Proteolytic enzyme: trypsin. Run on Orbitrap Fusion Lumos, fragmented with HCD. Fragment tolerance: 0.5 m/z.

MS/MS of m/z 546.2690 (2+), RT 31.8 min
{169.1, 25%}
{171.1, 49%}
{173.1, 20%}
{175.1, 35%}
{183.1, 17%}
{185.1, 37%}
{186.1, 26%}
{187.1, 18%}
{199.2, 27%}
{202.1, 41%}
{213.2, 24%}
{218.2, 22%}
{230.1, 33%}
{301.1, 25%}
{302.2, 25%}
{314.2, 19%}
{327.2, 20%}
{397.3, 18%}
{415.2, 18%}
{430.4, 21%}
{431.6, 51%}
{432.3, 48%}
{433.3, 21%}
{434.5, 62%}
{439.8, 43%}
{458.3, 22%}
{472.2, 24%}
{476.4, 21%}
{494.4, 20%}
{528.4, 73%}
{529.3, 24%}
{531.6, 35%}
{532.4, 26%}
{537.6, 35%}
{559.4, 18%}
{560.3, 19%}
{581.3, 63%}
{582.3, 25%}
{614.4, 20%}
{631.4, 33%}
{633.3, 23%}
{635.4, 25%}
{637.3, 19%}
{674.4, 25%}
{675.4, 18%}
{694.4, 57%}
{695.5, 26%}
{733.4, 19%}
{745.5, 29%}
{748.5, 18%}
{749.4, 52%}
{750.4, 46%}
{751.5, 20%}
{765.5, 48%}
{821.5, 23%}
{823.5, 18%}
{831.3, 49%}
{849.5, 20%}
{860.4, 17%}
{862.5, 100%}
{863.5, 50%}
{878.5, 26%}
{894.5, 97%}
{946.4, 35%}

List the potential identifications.
NDPALFMQR [99%]

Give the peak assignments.
y7: 862.5
y4: 581.3
y5: 694.4
y7 13C: 863.5
y6: 765.5
a2: 202.1
y1: 175.1
precursor-H2O++: 537.6
b2: 230.1
y5 13C: 695.5
y4 13C: 582.3
b2-NH3: 213.2
b3: 327.2

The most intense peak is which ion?
The peak at m/z 862.5 is the ion y7, which here means the last 7 residues (PALFMQR), charge 1+.